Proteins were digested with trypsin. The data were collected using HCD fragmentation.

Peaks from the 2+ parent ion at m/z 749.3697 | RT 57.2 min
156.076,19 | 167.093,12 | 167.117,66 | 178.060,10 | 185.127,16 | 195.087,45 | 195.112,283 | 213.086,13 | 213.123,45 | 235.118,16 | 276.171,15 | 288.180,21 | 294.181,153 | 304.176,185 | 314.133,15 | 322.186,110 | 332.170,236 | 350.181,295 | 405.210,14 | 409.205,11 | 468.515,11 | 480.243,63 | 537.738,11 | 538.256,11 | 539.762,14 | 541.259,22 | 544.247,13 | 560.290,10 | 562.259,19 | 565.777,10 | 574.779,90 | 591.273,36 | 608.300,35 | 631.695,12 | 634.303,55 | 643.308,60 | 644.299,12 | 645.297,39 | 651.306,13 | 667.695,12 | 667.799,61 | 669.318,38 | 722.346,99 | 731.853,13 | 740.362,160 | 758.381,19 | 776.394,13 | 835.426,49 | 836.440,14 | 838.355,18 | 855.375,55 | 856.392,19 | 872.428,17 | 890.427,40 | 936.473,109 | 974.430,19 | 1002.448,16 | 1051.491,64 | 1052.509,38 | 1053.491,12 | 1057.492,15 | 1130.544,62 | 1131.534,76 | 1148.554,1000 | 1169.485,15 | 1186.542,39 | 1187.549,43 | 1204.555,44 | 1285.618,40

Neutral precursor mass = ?
That works out to 1496.725 Da: (m/z − 1.00728) × 2.

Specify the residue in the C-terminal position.
Lysine, written K.

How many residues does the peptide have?
Residues: 13.

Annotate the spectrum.
ion	m/z
internal GH-CO	167.093
a2	185.127
internal GH	195.087
b2-H2O	195.112
internal PD	213.086
b2	213.123
internal HP	235.118
y2-H2O	276.171
y2	294.181
internal PDT	314.133
a3	322.186
b3-H2O	332.170
b3	350.181
y3-H2O	405.210
y4	480.243
b10++	538.256
internal PDTLN	541.259
b5-H2O	544.247
b5	562.259
y10-H2O++	565.777
y10++	574.779
y5-NH3	591.273
y5	608.300
y11-H2O++	634.303
y11++	643.308
b6-H2O	645.297
b12-NH3++	667.799
internal PDTLNQ	669.318
y6	722.346
precursor-H2O++	740.362
b7-H2O	758.381
b7	776.394
y7	835.426
b8-H2O	872.428
b8	890.427
y8	936.473
y9	1051.491
b10-H2O	1057.492
y10-H2O	1130.544
y10-NH3	1131.534
y10	1148.554
b11-H2O	1186.542
b11-H2O isotope	1187.549
b11	1204.555
y11	1285.618

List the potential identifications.
[Acetyl]-LGHPDTLNQGEFK
Certainty: 99%

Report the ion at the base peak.
It is y10 at m/z 1148.554: the last 10 residues (PDTLNQGEFK), charge 1+.

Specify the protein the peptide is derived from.
Protein S100-A9 (S100A9, P06702), residues 26 to 38.